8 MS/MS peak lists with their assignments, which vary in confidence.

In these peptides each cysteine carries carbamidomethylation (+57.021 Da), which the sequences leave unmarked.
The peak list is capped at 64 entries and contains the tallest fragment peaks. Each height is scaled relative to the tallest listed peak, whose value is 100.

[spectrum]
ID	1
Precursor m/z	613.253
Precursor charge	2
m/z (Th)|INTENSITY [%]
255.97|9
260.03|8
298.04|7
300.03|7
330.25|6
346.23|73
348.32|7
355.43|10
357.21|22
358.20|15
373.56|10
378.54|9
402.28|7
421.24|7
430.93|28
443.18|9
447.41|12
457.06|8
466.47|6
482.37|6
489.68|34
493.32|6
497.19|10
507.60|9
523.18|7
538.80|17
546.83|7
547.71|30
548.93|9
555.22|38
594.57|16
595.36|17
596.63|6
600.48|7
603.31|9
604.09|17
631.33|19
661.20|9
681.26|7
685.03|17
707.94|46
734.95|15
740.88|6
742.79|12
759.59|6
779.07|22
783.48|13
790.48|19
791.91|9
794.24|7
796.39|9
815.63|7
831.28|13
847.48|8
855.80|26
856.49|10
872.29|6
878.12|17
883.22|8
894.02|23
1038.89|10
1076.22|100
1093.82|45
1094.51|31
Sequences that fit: {"[-17.0265]-QSGS[+79.9663]GDIADSLL": "low", "[-17.0265]-QS[+79.9663]GSGDIADSLL": "low"}
Ion assignments for the first candidate: 631.33 [y6], 255.97 [b3 +[-17.0265]-QSG], 707.94 [b7], 779.07 [b8 +A], 894.02 [b9 +D], 1094.51 [b11 +SL], 872.29 [y9-H3PO4], 497.19 [b6-H3PO4], 681.26 [b8-H3PO4], 796.39 [b9-H3PO4], 883.22 [b10-H3PO4], 1076.22 [b11-H2O], 604.09 [precursor-H2O++]

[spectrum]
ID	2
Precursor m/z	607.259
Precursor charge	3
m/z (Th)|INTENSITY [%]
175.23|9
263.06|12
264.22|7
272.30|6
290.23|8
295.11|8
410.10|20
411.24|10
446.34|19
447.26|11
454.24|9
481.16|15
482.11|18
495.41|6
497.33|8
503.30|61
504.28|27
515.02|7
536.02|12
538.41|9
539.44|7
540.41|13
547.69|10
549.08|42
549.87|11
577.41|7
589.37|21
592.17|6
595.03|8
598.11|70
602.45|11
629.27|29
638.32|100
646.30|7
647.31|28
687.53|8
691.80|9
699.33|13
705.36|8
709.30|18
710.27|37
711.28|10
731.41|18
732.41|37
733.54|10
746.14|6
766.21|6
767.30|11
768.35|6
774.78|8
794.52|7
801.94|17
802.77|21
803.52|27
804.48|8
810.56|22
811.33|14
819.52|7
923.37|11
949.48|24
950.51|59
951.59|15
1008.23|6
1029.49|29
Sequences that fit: {"TSS[+79.9663]S[+79.9663]GGTAGAALTAPSAPR": "very low", "TS[+79.9663]SS[+79.9663]GGTAGAALTAPSAPR": "very low", "TS[+79.9663]S[+79.9663]SGGTAGAALTAPSAPR": "very low", "T[+79.9663]SS[+79.9663]SGGTAGAALTAPSAPR": "very low"}
Ion assignments for the first candidate: 175.23 [y1 +R], 272.30 [y2 +P], 699.33 [y7], 1008.23 [b11], 794.52 [y8-H2O], 497.33 [y11-H2O++], 482.11 [b5-H3PO4], 638.32 [b14-H2O++], 598.11 [y6 or b14-H3PO4++]

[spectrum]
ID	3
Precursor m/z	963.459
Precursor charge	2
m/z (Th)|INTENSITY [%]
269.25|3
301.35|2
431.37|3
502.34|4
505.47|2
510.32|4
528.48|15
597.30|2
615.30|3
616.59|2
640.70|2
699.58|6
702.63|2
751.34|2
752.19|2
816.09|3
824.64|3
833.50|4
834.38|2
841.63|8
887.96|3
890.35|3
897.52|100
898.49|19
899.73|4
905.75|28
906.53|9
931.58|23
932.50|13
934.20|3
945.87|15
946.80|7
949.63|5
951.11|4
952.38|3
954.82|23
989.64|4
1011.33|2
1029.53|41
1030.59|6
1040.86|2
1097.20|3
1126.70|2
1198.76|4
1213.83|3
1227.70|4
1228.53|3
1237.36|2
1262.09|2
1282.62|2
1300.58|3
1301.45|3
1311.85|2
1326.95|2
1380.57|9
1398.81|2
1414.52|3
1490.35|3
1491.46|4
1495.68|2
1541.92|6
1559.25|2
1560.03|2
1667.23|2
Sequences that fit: {"RLS[+79.9663]YVTNDPNASPGNLK": "high"}
Calculated monoisotopic mass: 1924.9044 Da
Ion assignments: 431.37 [y4], 528.48 [y5 +P], 615.30 [y6 +S], 897.52 [y9 +PNA], 1227.70 [y12 +TND], 1029.53 [b8], 1398.81 [b12], 1495.68 [b13 +P], 510.32 [y5-H2O], 502.34 [b4-H3PO4], 702.63 [b6-H3PO4], 931.58 [b8-H3PO4], 1213.83 [b11-H3PO4], 1300.58 [b12-H3PO4], 1380.57 [b12-H2O], 841.63 [b16-H3PO4++], 954.82 [precursor-H2O++], 898.49 [y9 isotope], 932.50 [b8-H3PO4 isotope], 1030.59 [b8 isotope], 1228.53 [y12 isotope]

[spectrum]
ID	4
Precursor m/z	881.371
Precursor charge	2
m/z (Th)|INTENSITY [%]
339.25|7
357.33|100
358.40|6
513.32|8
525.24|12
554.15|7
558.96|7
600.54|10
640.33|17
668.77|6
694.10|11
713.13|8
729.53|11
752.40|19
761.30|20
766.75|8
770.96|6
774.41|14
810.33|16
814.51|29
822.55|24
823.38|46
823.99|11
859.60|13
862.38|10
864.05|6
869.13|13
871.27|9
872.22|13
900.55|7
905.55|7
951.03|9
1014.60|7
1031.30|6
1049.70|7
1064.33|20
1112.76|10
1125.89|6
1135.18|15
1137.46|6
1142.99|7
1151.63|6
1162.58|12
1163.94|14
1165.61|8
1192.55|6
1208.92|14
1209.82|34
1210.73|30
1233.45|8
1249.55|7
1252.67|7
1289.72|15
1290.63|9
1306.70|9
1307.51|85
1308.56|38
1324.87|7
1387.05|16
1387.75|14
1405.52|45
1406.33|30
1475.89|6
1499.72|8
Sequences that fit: {"AASGS[+79.9663]PVS[+79.9663]SEESGVPLK": "low", "AASGS[+79.9663]PVSS[+79.9663]EESGVPLK": "very low", "AAS[+79.9663]GSPVS[+79.9663]SEESGVPLK": "very low", "AAS[+79.9663]GSPVSS[+79.9663]EESGVPLK": "very low"}
Ion assignments for the first candidate: 357.33 [y3 +PLK], 513.32 [y5 +GV], 600.54 [y6 +S], 729.53 [y7 +E], 1112.76 [y10 +S[+79.9663]SE], 766.75 [y14++], 810.33 [y15++ +S], 1162.58 [b11], 1249.55 [b12 +S], 1405.52 [b14 +GV], 339.25 [y3-H2O], 1014.60 [y10-H3PO4], 1064.33 [b11-H3PO4], 1151.63 [b12-H3PO4], 1307.51 [b14-H3PO4], 872.22 [precursor-H2O++], 358.40 [y3 isotope], 1406.33 [b14 isotope]

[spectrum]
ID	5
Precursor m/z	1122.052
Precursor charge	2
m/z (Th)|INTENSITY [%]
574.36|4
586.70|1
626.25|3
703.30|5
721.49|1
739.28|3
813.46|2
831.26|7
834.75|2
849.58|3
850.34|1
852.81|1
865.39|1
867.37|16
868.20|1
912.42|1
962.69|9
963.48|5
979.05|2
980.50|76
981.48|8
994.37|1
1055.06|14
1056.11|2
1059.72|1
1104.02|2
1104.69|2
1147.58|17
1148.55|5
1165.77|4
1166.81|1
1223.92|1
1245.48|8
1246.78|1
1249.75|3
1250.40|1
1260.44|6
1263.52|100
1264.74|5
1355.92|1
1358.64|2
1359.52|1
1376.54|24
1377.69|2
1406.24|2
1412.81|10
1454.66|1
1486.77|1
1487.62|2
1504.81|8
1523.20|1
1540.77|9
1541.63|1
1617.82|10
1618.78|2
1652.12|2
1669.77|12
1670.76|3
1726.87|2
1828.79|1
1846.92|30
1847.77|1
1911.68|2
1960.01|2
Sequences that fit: {"GLLLTQLQLPATYQEGPS[+79.9663]SF": "low", "GLLLTQLQLPATYQEGPSS[+79.9663]F": "low"}
Ion assignments for the first candidate: 574.36 [y5], 703.30 [y6 +E], 831.26 [y7 +Q], 1263.52 [y11], 1376.54 [y12 +L], 1504.81 [y13 +Q], 1617.82 [y14 +L], 1846.92 [y16 +TQ], 626.25 [b6], 739.28 [b7 +L], 867.37 [b8 +Q], 980.50 [b9 +L], 1249.75 [b12 +PAT], 1412.81 [b13 +Y], 1540.77 [b14 +Q], 1669.77 [b15 +E], 1245.48 [y11-H2O], 849.58 [b8-H2O], 962.69 [b9-H2O], 868.20 [b8 isotope], 981.48 [b9 isotope], 1377.69 [y12 isotope], 1541.63 [b14 isotope], 1618.78 [y14 isotope], 1670.76 [b15 isotope], 1847.77 [y16 isotope]

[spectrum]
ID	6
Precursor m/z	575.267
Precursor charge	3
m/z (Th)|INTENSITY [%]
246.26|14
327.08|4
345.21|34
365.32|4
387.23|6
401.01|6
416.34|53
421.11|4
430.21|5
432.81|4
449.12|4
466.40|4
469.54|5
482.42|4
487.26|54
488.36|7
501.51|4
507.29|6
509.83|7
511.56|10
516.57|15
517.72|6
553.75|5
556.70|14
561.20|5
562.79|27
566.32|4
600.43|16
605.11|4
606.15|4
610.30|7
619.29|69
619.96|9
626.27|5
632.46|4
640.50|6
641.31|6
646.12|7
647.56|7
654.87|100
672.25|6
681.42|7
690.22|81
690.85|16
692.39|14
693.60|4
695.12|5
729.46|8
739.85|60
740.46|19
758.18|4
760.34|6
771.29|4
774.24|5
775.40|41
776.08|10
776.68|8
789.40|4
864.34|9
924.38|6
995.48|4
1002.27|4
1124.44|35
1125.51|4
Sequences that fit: {"AAS[+79.9663]PSTEAEAELAAVAR": "medium", "AASPS[+79.9663]TEAEAELAAVAR": "very low", "AASPST[+79.9663]EAEAELAAVAR": "very low"}
Ion assignments for the first candidate: 246.26 [y2 +AR], 345.21 [y3 +V], 416.34 [y4 +A], 487.26 [y5 +A], 600.43 [y6 +L], 729.46 [y7 +E], 365.32 [y7++], 401.01 [y8++ +A], 924.38 [b9], 995.48 [b10 +A], 1124.44 [b11 +E], 562.79 [b11++], 619.29 [b12++ +L], 654.87 [b13++ +A], 690.22 [b14++ +A], 739.85 [b15++ +V], 775.40 [b16++ +A], 626.27 [b7-H3PO4], 553.75 [b11-H2O++], 610.30 [b12-H2O++], 641.31 [b14-H3PO4++], 488.36 [y5 isotope], 1125.51 [b11 isotope]

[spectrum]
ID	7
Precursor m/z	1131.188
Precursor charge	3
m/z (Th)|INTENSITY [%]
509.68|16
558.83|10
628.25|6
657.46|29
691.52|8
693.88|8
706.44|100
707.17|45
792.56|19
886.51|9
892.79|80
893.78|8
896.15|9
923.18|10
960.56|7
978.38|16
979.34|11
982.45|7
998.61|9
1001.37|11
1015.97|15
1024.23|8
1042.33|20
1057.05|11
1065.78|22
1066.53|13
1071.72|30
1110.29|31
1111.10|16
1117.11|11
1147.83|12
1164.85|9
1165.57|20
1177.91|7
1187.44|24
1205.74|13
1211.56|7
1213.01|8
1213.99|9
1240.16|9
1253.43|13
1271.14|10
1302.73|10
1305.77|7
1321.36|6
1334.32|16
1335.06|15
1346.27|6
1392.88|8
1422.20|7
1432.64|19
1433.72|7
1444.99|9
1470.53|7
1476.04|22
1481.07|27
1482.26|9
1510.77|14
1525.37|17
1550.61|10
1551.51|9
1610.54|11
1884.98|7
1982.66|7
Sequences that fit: {"VPM[+15.9949]SPVGS[+79.9663]DDEVPSDAEGDVPVVGIRPSGGAFR": "medium", "VPM[+15.9949]SPVGSDDEVPS[+79.9663]DAEGDVPVVGIRPSGGAFR": "very low"}
Ion assignments for the first candidate: 691.52 [y7], 960.56 [y9 +IR], 558.83 [y11++ +VG], 706.44 [y14++ +VPV], 792.56 [y16++ +GD], 892.79 [y18++ +AE], 1042.33 [y21++ +PSD], 1213.99 [y24++ +DEV], 1271.14 [y25++ +D], 1432.64 [y28++ +VGS[+79.9663]], 1481.07 [y29++ +P], 1305.77 [y26-H3PO4++], 1334.32 [y27-H3PO4++], 1476.04 [y30-H3PO4++], 1211.56 [b12-H3PO4], 1510.77 [b15-H3PO4], 1065.78 [y32-H3PO4+++ or y31+++]

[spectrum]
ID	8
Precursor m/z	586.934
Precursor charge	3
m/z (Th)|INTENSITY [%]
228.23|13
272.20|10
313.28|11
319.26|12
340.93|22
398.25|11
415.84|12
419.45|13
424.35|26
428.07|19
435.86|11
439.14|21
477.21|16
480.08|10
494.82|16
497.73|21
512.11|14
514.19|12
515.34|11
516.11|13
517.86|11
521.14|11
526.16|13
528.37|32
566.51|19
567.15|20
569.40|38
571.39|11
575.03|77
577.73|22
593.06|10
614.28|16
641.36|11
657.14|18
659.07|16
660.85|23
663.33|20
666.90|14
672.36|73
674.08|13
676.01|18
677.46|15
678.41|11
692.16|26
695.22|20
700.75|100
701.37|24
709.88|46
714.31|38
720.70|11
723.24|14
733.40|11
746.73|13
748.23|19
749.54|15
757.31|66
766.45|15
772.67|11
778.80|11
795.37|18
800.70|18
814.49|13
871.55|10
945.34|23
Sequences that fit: {"AGVLGPGFTAAGS[+79.9663]SSM[+15.9949]PR": "medium", "AGVLGPGFTAAGSS[+79.9663]SM[+15.9949]PR": "very low", "AGVLGPGFTAAGSSS[+79.9663]M[+15.9949]PR": "very low"}
Ion assignments for the first candidate: 272.20 [y2 +PR], 709.88 [y14++], 766.45 [y15++ +L], 228.23 [b3 +AGV], 398.25 [b5 +LG], 871.55 [b10], 672.36 [y13-H2O++], 575.03 [b13-H2O++]

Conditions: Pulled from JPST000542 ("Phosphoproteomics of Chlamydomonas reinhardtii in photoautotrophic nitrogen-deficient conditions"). The study asks which phosphorylation events depend on the kinase TAR1 in Chlamydomonas reinhardtii under photoautotrophic nitrogen-deficient conditions with air containing 5% CO2. Wild type, the tar1-1 mutant and a third line (C1, probably a complemented line) were sampled at 0, 0.5 and 6 h, with four replicates each, for phosphoproteomics. Phosphopeptide-enriched digests of Chlamydomonas cells analysed by LC-MS/MS on an LTQ Orbitrap. The peptides result from digestion with trypsin. MS/MS acquired on LTQ Orbitrap. MS2 resolution: low (0.5 m/z tolerance).